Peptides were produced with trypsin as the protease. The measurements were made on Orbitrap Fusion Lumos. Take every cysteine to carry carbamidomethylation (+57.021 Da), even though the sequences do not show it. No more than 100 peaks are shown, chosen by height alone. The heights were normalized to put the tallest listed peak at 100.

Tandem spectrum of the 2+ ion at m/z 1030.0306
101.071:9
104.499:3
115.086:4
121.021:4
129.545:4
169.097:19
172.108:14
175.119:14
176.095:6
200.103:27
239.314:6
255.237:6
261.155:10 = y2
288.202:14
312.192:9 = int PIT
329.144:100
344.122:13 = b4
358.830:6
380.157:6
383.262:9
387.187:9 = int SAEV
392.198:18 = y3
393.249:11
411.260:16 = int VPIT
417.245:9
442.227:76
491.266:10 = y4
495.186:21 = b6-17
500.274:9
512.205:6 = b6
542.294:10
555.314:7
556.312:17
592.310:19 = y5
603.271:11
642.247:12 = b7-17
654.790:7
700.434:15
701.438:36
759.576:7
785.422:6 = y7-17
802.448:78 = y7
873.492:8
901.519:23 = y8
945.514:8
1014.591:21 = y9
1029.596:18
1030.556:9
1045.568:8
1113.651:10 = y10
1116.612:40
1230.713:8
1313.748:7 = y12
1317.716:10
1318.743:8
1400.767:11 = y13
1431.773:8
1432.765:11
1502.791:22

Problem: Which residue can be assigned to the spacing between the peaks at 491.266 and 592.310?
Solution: Observed difference: 101.044. Matching residue: threonine (T). Residue mass: 101.048.

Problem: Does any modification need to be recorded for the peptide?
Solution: None.

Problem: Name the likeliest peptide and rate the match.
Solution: {"DGGNPAFSAEVIVPITVMNK": 0.99}